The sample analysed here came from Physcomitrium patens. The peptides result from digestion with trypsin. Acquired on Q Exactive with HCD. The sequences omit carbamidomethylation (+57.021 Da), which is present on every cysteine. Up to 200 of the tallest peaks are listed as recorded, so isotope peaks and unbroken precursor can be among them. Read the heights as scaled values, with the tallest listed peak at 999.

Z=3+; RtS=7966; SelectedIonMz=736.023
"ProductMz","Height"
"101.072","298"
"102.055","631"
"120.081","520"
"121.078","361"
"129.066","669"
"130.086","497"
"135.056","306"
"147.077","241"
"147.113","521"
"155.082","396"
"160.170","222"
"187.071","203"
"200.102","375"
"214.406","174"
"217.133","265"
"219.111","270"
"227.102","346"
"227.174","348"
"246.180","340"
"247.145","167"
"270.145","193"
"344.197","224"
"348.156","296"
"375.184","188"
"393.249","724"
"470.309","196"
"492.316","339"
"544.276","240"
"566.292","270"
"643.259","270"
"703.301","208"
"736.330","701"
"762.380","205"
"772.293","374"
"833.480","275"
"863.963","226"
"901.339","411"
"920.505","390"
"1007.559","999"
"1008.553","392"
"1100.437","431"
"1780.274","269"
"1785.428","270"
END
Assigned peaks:
- y9, 1007.56
- y3, 393.25
- b2, 129.07
- Imm-E, 102.06
- y1, 147.11
- Imm-F, 120.08
- y1-NH3, 130.09
- b11, 1100.44
- b3, 200.10
- int(PE), 227.10
- y2, 246.18
- y4, 492.32
- a2, 101.07
- y7, 833.48
- int(PETEGE), 643.26
- int(EG), 187.07
- int(VF), 247.15
Likeliest peptide: GAAPETEGEEEVSSNNIVFVK
ID confidence: 0.99
Molecular formula: C94H148N24O37; Monoisotopic mass: 2205.0437 Da; Intensity explained: 50%; Cleavages seen: 9 of 20; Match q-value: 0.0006; Observed mass: 2205.047 Da